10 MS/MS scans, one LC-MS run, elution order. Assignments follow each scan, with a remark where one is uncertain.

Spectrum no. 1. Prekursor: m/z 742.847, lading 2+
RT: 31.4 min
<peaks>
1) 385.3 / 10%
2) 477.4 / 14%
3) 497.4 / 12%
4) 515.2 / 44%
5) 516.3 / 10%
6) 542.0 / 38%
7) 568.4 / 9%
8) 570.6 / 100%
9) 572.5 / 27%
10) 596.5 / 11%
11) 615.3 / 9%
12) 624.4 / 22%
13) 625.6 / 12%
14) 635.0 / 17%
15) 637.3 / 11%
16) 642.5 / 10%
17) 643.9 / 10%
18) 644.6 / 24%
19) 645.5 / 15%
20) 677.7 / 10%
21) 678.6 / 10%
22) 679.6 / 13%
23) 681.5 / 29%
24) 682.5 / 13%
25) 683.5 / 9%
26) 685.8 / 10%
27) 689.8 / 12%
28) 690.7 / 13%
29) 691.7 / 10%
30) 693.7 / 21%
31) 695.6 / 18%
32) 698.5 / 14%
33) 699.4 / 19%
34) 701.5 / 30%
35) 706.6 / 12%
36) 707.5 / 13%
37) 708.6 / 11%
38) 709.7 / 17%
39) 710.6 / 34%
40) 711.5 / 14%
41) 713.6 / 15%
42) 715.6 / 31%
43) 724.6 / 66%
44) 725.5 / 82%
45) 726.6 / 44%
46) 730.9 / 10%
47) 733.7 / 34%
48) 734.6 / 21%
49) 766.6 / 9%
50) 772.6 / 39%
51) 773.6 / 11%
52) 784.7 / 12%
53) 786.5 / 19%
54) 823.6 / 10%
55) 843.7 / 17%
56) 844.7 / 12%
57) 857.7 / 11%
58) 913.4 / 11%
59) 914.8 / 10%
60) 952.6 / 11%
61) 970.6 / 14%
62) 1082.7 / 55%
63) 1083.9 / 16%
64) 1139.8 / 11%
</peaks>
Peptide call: unassigned
Observed mass: 1483.679 Da

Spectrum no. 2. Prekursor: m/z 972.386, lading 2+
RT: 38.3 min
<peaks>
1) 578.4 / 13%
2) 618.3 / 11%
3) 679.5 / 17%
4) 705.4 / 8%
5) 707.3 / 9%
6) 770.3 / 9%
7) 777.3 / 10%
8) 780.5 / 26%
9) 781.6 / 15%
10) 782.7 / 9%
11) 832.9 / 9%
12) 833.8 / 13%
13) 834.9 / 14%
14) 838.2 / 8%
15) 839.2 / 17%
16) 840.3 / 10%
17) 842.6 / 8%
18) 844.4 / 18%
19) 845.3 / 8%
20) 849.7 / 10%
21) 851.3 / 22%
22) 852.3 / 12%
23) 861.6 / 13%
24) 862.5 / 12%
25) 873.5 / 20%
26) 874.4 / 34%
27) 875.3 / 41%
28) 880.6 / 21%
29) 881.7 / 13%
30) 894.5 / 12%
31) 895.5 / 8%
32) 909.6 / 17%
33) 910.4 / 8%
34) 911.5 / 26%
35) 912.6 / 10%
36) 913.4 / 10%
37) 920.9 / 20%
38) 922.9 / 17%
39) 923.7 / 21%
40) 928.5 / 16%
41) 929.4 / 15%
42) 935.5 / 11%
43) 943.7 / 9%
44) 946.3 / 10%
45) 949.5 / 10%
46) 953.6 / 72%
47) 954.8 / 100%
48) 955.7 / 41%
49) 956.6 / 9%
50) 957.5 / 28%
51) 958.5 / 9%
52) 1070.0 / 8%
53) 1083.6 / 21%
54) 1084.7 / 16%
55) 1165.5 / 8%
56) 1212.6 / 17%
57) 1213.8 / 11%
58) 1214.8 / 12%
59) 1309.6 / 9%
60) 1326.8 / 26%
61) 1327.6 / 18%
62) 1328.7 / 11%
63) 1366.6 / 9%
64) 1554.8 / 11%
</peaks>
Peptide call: TC[Carbamidomethyl]QDINEC[Carbamidomethyl]E[Methyl]TTNEC[Carbamidomethyl]R - 0.80; or TC[Carbamidomethyl]QDINE[Methyl]C[Carbamidomethyl]ETTNEC[Carbamidomethyl]R - 0.05
Protein: EGF-containing fibulin-like extracellular matrix protein 1 (EFEMP1, Q12805)
Protein's organism: Homo sapiens
Observed mass: 1942.757 Da
Annotation for the leading candidate: 780.5 (y6+) | 1326.8 (y10+) | 1083.6 (y8+) | 923.7 (y7+) | 1327.6 (y10+ 13C) | 844.4 (b7-NH3+) | 1212.6 (y9+) | 679.5 (y5+) | 1084.7 (y8+ 13C) | 781.6 (y6+ 13C) | 578.4 (y4+) | 861.6 (b7+) | 1554.8 (y12+) | 618.3 (b5+) | 1213.8 (y9+ 13C) | 1366.6 (b11+) | 1309.6 (y10-NH3+) | 845.3 (b7-NH3+ 13C)

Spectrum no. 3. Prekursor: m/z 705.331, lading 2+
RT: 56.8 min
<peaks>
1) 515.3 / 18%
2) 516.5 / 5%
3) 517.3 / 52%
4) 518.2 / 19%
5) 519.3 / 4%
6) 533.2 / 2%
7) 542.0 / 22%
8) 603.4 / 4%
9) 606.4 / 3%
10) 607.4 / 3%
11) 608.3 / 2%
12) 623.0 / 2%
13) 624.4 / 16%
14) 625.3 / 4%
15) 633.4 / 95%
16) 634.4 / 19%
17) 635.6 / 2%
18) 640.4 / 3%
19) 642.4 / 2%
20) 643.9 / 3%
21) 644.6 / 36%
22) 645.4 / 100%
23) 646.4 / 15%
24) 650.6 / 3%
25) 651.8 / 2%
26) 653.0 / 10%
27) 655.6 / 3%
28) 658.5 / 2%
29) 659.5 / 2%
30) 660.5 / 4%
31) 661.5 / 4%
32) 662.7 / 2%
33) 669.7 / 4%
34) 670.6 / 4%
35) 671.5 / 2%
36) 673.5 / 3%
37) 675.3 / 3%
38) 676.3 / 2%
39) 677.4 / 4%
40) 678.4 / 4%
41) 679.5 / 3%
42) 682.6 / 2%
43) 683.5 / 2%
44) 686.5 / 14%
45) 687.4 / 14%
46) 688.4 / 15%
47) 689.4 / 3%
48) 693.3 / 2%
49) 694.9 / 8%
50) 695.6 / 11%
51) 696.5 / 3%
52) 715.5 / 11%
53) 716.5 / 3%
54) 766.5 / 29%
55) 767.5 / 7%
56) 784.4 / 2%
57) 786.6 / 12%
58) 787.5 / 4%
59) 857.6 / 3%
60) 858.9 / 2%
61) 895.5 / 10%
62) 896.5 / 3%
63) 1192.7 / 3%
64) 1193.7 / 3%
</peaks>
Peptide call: ES[Dehydrated]EPQAAAEPAEAK - 0.40; or ESE[Dehydrated]PQAAAEPAEAK - 0.35; or E[Dehydrated]SEPQAAAEPAEAK - 0.15
Protein: Brain acid soluble protein 1 (BASP1, P80723)
Protein's organism: Homo sapiens
Observed mass: 1408.647 Da
Annotation for the leading candidate: 644.6 (y6+) | 766.5 (b8+) | 542.0 (y11++) | 515.3 (y5+) | 624.4 (b6+) | 786.6 (y8+) | 695.6 (b7+) | 715.5 (y7+) | 895.5 (b9+) | 767.5 (b8+ 13C) | 516.5 (y5+ 13C) | 625.3 (b6+ 13C) | 787.5 (y8+ 13C) | 678.4 (b7-NH3+) | 677.4 (b7-H2O+) | 1192.7 (b12+) | 896.5 (b9+ 13C) | 716.5 (y7+ 13C) | 857.6 (y9+)

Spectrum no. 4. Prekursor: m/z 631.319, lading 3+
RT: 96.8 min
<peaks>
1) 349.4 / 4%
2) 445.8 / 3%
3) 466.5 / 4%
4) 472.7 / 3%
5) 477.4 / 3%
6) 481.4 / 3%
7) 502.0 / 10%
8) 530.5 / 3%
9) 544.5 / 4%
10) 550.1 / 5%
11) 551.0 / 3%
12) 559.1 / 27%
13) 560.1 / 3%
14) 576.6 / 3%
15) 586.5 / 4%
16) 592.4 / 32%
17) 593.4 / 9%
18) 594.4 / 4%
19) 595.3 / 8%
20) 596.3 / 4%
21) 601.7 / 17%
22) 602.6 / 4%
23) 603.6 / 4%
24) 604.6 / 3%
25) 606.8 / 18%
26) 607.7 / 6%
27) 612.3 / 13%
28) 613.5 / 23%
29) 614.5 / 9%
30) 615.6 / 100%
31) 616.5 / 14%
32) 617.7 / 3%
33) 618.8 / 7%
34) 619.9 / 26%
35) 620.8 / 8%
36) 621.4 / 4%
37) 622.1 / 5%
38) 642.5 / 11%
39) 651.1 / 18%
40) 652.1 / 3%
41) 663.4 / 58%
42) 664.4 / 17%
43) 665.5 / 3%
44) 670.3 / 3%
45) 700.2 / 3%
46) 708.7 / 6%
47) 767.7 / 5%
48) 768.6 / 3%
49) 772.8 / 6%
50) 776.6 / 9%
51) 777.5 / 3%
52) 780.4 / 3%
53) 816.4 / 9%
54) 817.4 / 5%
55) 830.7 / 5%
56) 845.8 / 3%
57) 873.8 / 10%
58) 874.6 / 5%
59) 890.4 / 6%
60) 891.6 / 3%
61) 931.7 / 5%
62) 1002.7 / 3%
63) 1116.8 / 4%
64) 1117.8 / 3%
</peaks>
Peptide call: no peptide assigned
Observed mass: 1890.935 Da

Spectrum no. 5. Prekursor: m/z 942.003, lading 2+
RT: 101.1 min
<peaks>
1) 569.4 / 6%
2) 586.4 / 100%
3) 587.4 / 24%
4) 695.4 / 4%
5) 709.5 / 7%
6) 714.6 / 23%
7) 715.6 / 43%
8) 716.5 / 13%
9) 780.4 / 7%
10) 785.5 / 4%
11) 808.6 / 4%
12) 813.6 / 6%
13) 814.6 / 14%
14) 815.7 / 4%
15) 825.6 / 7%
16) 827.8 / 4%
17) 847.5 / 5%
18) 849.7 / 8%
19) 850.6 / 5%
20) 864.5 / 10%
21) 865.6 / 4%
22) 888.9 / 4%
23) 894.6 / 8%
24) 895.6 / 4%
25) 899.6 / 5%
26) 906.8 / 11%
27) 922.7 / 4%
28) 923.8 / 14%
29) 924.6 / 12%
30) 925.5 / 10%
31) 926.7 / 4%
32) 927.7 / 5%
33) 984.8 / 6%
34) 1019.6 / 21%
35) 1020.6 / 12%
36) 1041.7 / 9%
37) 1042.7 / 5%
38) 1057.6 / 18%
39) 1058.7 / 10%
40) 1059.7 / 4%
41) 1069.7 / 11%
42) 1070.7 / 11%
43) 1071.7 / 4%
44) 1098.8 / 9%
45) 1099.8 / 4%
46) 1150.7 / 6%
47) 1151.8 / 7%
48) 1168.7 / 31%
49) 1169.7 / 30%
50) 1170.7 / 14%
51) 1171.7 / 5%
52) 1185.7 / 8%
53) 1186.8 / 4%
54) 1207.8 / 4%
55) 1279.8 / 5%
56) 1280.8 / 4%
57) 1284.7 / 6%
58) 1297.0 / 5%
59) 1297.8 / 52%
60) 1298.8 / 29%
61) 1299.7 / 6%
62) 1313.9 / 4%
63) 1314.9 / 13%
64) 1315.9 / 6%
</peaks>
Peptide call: unidentified
Observed mass: 1881.991 Da

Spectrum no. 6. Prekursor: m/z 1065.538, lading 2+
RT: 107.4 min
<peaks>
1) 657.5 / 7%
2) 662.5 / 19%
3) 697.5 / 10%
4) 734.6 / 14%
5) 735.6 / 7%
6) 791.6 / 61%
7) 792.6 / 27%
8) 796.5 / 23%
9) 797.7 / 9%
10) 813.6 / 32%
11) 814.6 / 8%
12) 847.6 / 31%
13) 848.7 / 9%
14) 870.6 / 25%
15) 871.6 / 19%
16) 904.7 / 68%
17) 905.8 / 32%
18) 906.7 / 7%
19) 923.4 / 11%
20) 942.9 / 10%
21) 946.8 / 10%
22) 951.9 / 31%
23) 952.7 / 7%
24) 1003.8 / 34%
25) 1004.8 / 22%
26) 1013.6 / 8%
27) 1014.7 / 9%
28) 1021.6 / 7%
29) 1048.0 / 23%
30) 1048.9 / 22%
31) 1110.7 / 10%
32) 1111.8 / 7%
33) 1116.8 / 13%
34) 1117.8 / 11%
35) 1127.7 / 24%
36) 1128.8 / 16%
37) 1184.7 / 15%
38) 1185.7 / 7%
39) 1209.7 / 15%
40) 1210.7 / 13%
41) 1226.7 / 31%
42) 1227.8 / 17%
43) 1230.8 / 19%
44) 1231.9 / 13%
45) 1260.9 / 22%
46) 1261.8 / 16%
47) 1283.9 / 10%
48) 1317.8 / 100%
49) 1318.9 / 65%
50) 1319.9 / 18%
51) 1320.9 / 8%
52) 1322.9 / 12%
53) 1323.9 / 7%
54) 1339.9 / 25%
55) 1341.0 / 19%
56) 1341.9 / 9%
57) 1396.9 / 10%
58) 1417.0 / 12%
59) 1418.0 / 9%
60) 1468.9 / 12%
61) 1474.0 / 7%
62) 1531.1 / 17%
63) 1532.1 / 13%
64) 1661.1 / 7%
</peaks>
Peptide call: VENQENVSNLVIED[Carbamidomethyl]TELK - 0.35; or VENQENVSNLVIEDTE[Carbamidomethyl]LK - 0.35
Observed mass: 2129.061 Da
Annotation for the leading candidate: 1317.8 (y11+) | 904.7 (y7+) | 1318.9 (y11+ 13C) | 791.6 (y6+) | 1003.8 (y8+) | 813.6 (b7+) | 905.8 (y7+ 13C) | 1226.7 (b11+) | 951.9 (y16++) | 792.6 (y6+ 13C) | 1339.9 (b12+) | 1127.7 (b10+) | 796.5 (b7-NH3+) | 1004.8 (y8+ 13C) | 662.5 (y5+) | 1230.8 (y10+) | 1341.0 (b12+ 13C) | 1227.8 (b11+ 13C) | 1128.8 (b10+ 13C) | 1209.7 (b11-NH3+) | 1231.9 (y10+ 13C) | 1116.8 (y9+) | 1210.7 (b11-NH3+ 13C) | 1468.9 (b13+) | 1417.0 (y12+) | 1322.9 (b12-NH3+) | 1117.8 (y9+ 13C) | 1110.7 (b10-NH3+) | 697.5 (b6-NH3+) | 1014.7 (b9+) | 797.7 (b7-NH3+ 13C) | 1418.0 (y12+ 13C) | 814.6 (b7+ 13C) | 1111.8 (b10-NH3+ 13C) | 1323.9 (b12-NH3+ 13C)

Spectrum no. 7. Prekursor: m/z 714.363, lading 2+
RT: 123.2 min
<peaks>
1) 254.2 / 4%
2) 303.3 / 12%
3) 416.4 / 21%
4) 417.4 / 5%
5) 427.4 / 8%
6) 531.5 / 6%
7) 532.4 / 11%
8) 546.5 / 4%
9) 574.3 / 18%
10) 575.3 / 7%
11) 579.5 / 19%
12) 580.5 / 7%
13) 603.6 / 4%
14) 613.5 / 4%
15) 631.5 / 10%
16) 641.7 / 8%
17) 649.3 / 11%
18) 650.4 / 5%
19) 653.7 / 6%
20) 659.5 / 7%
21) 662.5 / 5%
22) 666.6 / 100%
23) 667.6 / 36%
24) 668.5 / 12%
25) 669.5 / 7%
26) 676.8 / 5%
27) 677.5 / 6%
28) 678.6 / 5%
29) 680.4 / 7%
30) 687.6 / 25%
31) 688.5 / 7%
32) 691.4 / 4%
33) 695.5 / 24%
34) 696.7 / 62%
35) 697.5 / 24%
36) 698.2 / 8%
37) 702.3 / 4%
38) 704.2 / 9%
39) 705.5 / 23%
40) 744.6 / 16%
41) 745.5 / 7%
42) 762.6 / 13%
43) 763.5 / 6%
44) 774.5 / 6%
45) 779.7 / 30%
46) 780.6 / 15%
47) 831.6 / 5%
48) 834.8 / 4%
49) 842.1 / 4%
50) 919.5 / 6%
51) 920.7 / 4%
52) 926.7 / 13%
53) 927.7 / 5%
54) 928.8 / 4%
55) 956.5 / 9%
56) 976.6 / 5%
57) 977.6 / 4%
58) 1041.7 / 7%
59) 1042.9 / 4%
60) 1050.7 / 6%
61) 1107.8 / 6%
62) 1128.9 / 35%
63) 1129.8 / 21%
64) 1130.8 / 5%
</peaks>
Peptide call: E[Carbamidomethyl]LSDFISYLQR - 0.45; or [Carbamidomethyl]-ELSDFISYLQR - 0.25
Observed mass: 1426.711 Da
Annotation for the leading candidate: 666.6 (y5+) | 667.6 (y5+ 13C) | 1128.9 (y9+) | 779.7 (y6+) | 705.5 (prec-H2O++) | 1129.8 (y9+ 13C) | 416.4 (y3+) | 579.5 (y4+) | 744.6 (b6-H2O+) | 780.6 (y6+ 13C) | 926.7 (y7+) | 762.6 (b6+) | 303.3 (y2+) | 649.3 (b5+) | 631.5 (b5-H2O+) | 1041.7 (y8+) | 745.5 (b6-H2O+ 13C) | 580.5 (y4+ 13C) | 763.5 (b6+ 13C) | 1107.8 (b9-H2O+) | 927.7 (y7+ 13C) | 417.4 (y3+ 13C) | 650.4 (b5+ 13C) | 831.6 (b7-H2O+) | 1042.9 (y8+ 13C)

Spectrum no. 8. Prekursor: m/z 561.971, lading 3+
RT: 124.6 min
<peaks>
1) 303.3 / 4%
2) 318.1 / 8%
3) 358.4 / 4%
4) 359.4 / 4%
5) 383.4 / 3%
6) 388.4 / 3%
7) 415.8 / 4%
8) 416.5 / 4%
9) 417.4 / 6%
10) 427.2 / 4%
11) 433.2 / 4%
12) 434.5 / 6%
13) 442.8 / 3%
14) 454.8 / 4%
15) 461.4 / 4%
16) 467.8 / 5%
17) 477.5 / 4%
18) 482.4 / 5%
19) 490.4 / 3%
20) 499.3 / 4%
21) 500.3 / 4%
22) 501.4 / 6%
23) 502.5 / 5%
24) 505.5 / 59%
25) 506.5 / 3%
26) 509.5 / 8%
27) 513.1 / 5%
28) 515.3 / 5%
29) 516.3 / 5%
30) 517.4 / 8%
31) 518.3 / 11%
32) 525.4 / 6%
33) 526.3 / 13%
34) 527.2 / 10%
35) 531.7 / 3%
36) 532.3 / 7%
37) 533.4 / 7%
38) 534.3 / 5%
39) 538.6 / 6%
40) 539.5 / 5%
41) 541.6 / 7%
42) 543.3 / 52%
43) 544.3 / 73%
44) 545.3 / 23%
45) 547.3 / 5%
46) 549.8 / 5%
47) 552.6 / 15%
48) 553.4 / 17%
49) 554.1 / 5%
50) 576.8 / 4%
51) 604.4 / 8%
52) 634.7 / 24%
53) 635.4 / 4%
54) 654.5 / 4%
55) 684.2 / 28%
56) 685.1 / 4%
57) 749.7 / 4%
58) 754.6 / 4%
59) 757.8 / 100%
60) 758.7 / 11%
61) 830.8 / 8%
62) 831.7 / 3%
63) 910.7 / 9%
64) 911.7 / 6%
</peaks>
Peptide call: no reliable match
Observed mass: 1682.891 Da

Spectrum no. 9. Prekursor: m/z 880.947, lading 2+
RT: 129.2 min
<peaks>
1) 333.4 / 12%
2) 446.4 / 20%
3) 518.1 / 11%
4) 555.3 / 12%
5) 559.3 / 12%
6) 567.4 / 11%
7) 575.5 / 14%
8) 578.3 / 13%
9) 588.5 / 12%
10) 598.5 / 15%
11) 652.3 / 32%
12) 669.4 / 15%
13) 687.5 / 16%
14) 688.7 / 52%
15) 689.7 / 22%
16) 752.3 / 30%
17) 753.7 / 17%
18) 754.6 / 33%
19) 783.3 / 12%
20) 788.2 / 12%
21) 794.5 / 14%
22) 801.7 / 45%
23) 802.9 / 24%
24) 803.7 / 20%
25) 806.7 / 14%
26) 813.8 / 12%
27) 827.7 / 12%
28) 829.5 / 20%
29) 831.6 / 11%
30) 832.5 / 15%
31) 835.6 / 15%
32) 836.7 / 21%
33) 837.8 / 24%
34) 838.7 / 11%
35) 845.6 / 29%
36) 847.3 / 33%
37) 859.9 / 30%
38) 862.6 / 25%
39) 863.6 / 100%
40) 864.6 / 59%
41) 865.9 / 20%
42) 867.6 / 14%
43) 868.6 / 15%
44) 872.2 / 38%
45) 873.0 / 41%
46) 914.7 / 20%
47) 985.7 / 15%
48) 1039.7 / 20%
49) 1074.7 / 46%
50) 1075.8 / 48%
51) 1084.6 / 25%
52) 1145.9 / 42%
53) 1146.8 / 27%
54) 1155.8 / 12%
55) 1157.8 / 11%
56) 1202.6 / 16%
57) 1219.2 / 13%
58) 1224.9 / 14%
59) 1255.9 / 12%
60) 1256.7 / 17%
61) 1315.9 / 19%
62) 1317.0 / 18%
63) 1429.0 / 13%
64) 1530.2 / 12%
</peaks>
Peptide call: GVGTD[Carbamidomethyl]EAC[Carbamidomethyl]LIEILASR - 0.35; or GVGTDE[Carbamidomethyl]AC[Carbamidomethyl]LIEILASR - 0.35
Observed mass: 1759.879 Da
Annotation for the leading candidate: 688.7 (y6+) | 1074.7 (y9+) | 801.7 (y7+) | 1145.9 (y10+) | 872.2 (prec-H2O++) | 847.3 (b8+) | 1146.8 (y10+ 13C) | 689.7 (y6+ 13C) | 446.4 (y4+) | 829.5 (b8-H2O+) | 914.7 (y8+) | 1315.9 (b12+) | 1317.0 (b12+ 13C) | 1256.7 (y11-H2O+) | 1202.6 (b11+) | 687.5 (b7+) | 598.5 (b6-H2O+) | 669.4 (b7-H2O+) | 1429.0 (b13+) | 333.4 (y3+) | 559.3 (y5+) | 588.5 (a6+)

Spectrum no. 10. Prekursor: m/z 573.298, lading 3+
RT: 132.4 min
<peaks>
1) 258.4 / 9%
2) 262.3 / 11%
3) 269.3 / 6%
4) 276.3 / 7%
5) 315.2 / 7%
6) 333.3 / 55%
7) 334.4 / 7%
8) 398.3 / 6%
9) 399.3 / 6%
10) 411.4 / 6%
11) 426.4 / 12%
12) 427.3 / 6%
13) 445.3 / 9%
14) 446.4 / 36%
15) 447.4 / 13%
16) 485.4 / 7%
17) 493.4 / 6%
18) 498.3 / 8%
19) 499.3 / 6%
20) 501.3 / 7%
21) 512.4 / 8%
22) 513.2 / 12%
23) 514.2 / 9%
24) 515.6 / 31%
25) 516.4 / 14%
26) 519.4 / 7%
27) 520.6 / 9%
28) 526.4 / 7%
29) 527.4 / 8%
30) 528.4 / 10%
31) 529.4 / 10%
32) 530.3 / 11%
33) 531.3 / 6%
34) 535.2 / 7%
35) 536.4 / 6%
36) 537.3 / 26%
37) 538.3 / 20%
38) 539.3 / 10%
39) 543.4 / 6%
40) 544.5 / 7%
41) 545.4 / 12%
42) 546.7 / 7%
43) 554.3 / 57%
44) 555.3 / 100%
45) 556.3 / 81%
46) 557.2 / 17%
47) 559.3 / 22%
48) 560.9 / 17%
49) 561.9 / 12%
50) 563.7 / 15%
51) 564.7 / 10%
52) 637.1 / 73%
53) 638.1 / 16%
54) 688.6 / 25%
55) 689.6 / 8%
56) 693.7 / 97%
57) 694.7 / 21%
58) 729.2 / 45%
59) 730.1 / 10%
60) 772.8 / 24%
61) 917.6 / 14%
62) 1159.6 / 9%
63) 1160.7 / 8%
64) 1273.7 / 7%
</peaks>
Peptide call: GVGTDEAC[Propionamide]LIEILASR - 0.55
Observed mass: 1716.872 Da
Annotation: 693.7 (b13++) | 637.1 (b12++) | 333.3 (y3+) | 729.2 (b14++) | 446.4 (y4+) | 515.6 (b10++) | 688.6 (y6+) | 772.8 (b15++ or y14-H2O++) | 559.3 (b6+) | 917.6 (b9+) | 447.4 (y4+ 13C) | 262.3 (y2+) | 1159.6 (b11+) | 689.6 (y6+ 13C)

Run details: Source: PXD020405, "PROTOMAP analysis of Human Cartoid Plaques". Sample origin: Homo sapiens. 100 µg protein extract separated on 10% SDS-PAGE; each lane cut into 22 bands, in-gel trypsin digestion; label-free LC-MS/MS on LTQ or LTQ Orbitrap Velos. Sample conditions: material: carotid atherosclerotic plaque tissue; clinical group: carotid atherosclerosis; method: SDS-PAGE in-gel tryptic digest, label-free LC-MS/MS; fraction: gel band 10. The protease here was trypsin. For these spectra the fragmentation method was CID. Expect fragment mass errors of up to 0.5 m/z.